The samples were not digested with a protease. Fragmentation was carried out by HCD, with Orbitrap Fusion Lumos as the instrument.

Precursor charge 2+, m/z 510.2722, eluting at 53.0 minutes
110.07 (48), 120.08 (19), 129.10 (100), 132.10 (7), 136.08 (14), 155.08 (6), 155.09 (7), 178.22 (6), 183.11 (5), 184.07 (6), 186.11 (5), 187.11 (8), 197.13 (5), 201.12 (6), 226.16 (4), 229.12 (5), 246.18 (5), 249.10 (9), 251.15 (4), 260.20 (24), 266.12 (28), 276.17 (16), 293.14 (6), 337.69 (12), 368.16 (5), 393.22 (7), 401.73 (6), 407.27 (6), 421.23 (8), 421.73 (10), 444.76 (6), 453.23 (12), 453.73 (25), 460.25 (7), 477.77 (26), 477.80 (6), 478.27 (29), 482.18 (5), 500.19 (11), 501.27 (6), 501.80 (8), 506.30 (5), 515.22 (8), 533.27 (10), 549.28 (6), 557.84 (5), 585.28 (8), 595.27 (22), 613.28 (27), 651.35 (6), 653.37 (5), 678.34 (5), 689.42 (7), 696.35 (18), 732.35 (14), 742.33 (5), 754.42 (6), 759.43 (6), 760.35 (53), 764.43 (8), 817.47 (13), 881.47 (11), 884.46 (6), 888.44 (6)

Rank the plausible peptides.
HQM[Oxidation]SIFKI
Probability correct: 99%
Other contenders: nothing close

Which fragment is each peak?
m/z 132.10: y1+
m/z 260.20: y2+
m/z 407.27: y3+
m/z 754.42: y6+
m/z 266.12: b2+
m/z 500.19: b4+
m/z 613.28: b5+
m/z 760.35: b6+
m/z 888.44: b7+
m/z 249.10: b2-NH3+
m/z 482.18: b4-H2O+
m/z 549.28: b5-CH4SO+
m/z 595.27: b5-H2O+
m/z 696.35: b6-CH4SO+
m/z 742.33: b6-H2O+
m/z 585.28: a5+
m/z 732.35: a6+
m/z 478.27: precursor-CH4SO++
m/z 501.27: precursor-H2O++
m/z 110.07: immonium H
m/z 120.08: immonium F

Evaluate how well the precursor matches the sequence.
m/z (calc) = 510.2708; error = +2.8 ppm.

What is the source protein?
Unconventional myosin-Vb (MYO5B, Q9ULV0), residues 321 to 328.